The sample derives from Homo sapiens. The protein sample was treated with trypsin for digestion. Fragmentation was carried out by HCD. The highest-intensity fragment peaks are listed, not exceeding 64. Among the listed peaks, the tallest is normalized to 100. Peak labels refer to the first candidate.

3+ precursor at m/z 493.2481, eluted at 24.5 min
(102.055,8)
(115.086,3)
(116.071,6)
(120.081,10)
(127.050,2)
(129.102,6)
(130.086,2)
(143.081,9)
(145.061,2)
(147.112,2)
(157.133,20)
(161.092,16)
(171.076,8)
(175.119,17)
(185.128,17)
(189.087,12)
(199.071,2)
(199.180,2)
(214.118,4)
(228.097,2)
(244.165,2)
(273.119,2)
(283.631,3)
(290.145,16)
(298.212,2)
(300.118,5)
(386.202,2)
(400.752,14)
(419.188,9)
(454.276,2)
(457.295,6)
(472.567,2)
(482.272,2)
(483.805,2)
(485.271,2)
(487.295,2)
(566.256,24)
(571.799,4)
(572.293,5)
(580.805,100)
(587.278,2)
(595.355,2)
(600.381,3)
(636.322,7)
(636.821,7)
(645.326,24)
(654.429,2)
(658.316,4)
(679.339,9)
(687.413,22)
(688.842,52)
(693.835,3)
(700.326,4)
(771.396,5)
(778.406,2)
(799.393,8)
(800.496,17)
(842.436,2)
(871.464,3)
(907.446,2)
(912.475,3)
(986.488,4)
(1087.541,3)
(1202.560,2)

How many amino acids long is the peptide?
The peptide has 12 residues.

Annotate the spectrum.
y1 (175.119) | y2 (290.145) | y3 (419.188) | y4 (566.256) | y4(2+) (283.631) | y5 (679.339) | y6 (778.406) | y7 (907.446) | y9(2+) (580.805) | y10(2+) (645.326) | y11(2+) (688.842) | b2 (189.087) | b6 (700.326) | b7 (799.393) | b8 (912.475) | y2-NH3 (273.119) | y9-H2O(2+) (571.799) | y9-NH3(2+) (572.293) | y10-H2O(2+) (636.322) | b2-H2O (171.076) | b3-H2O (300.118) | a2 (161.092) | a7 (771.396) | internal PREV (482.272) | internal PREVL (595.355) | Imm-E (102.055) | Imm-F (120.081) | y10-H2O(2+)+i (636.821)

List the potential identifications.
TSEPREVLFEDR (confidence 0.99)

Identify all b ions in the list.
b2, b6, b7 and b8.

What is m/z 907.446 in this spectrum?
The m/z 907.446 peak is y7, meaning the last 7 residues (EVLFEDR), charge 1+.

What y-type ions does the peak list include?
y1, y2, y3, y4, y5, y6, y7, y9, y10 and y11.

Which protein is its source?
Lysine-specific demethylase 9 (RSBN1, Q5VWQ0), residues 567 to 578.